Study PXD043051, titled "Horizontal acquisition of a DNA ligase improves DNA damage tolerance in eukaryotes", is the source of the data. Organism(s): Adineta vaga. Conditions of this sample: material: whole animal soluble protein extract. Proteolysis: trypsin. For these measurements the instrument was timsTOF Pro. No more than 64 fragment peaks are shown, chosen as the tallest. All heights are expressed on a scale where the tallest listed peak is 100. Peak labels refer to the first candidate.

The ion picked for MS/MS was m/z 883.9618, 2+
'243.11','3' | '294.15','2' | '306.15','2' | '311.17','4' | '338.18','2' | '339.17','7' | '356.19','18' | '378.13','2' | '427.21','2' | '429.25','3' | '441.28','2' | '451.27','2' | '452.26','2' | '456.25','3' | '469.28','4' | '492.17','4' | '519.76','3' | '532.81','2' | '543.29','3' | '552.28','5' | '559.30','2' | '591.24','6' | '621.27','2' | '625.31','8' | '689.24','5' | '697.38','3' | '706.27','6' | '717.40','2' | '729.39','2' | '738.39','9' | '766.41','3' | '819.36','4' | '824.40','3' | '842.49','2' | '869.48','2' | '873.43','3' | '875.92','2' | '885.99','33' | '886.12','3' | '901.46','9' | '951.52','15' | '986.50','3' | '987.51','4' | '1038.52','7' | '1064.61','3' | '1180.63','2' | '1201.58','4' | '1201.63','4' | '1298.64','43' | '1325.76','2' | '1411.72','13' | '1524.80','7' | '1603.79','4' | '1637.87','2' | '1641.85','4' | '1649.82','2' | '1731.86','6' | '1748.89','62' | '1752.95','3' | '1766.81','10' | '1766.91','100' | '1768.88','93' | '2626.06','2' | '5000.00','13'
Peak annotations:
y2 +YR: 338.18
y5 +GMV: 625.31
y6 +L: 738.39
y7 +Y: 901.46
y8 +H: 1038.52
y8(2+): 519.76
y9 +Y: 1201.58
y10 +P: 1298.64
y11 +L: 1411.72
y12 +I: 1524.80
b2 +QN: 243.11
b3 +I: 356.19
b4 +L: 469.28
b6 +PY: 729.39
b3-NH3: 339.17
b4-H2O: 451.27
b4-NH3: 452.26
a4: 441.28
precursor: 1766.91
Proposed sequence: QNILPYHYLGMVYR, probability 99%
Modified residues: none
Error: +6.6 ppm
Intensity explained: 41%
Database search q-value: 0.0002
Observed mass: 1765.909 Da
Stretches of unproven order: Q1-N2, G10-V12, Y13-R14